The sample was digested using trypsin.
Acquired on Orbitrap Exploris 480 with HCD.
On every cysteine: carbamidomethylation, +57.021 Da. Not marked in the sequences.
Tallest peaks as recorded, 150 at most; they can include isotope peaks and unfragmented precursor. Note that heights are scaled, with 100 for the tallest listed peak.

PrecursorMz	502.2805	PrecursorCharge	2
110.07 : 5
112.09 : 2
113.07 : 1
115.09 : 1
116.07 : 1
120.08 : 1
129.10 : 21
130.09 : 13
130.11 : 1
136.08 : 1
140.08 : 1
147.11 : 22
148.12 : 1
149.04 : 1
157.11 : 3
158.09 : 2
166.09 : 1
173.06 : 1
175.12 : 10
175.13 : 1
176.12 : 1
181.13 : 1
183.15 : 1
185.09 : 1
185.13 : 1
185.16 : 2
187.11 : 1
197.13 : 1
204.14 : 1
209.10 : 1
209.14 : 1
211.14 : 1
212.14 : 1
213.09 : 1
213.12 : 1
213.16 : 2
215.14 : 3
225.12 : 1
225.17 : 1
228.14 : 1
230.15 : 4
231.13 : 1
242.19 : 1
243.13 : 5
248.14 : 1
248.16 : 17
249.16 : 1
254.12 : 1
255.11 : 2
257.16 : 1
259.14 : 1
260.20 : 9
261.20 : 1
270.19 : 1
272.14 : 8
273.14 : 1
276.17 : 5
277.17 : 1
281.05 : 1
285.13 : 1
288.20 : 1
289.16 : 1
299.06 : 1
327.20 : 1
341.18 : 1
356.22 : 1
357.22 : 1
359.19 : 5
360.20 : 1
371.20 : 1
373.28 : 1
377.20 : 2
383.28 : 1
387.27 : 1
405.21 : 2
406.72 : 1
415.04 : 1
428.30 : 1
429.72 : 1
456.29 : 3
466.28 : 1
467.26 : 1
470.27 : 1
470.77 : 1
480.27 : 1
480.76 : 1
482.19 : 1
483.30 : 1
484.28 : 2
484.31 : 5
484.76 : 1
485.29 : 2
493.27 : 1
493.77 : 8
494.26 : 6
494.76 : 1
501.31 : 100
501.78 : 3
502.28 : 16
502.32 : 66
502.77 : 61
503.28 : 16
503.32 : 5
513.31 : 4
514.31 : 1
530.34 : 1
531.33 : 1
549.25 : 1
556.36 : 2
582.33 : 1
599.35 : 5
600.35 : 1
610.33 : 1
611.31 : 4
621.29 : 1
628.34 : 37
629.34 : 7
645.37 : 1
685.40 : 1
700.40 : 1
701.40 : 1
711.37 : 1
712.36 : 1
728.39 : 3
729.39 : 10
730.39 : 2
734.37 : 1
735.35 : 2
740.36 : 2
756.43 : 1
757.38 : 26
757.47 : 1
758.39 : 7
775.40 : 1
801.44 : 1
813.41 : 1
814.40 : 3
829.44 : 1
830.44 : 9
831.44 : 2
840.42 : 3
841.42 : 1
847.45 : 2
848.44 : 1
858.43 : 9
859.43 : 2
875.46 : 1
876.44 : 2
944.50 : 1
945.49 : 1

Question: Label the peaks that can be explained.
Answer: y1 at 175.12; y2 at 276.17; y3 at 405.21; y5 at 621.29; y6 at 734.37; y7 at 847.45; b2 at 270.19; b3 at 383.28; b5 at 599.35; b6 at 728.39; b7 at 829.44; y1-H2O at 157.11; y1-NH3 at 158.09; y2-NH3 at 259.14; b5-NH3 at 582.33; b6-NH3 at 711.37; b7-NH3++ at 406.72; a6 at 700.40; a7 at 801.44; precursor-H2O++ at 493.27; precursor-NH3++ at 493.77; precursor++ at 502.28; immonium R-NH3 at 112.09; y1 isotope at 176.12; y2 isotope at 277.17; precursor-NH3++ isotope at 494.26; precursor-NH3++ 2nd isotope at 494.76; b5 isotope at 600.35; a6 isotope at 701.40

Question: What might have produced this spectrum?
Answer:
- RIITDETR [confident]

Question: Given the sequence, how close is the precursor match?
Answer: The error is +0.6 ppm relative to the theoretical m/z of 502.2802.